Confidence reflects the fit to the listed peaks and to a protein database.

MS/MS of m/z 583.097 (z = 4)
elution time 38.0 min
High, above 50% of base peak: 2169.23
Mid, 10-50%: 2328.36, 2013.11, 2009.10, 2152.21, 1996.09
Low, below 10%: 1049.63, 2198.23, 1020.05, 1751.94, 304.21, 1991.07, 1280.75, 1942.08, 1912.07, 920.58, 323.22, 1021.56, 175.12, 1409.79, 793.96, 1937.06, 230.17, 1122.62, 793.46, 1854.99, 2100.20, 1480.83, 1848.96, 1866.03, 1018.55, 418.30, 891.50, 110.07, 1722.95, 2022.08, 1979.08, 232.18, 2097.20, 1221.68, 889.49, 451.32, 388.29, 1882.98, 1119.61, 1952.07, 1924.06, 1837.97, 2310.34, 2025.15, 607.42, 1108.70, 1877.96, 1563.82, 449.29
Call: (tmtpro)-IGNSK(tmtpro)GDEALEK(tmtpro)R (very likely)
PTMs: a TMTpro tag on the N-terminus, a TMTpro tag on K5 and a TMTpro tag on K12; Backbone bonds with an ion: 7 of 12; Stretches of unproven order: G2-K5, G6-D7, L10-E11
Peak annotations: 175.12 [y1+] | 304.21 [y2++] | 418.30 [b1+] | 607.42 [y2+] | 920.58 [y5+] | 1049.63 [y6+] | 1108.70 [b5+] | 1221.68 [y8+] | 1280.75 [b7+] | 1409.79 [b8+] | 1480.83 [b9+] | 1722.95 [b11+] | 1912.07 [y12+]

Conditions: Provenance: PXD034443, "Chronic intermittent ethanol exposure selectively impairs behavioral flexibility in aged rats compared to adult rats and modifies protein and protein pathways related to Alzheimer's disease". Source species: Rattus norvegicus. The sample: material: hippocampus; time: aged (70 weeks old at start); tmt mix: ethanol gavage and water gavage rats; fraction: 7. The proteins underwent trypsin digestion. Measurements were performed with Q Exactive HF as the instrument.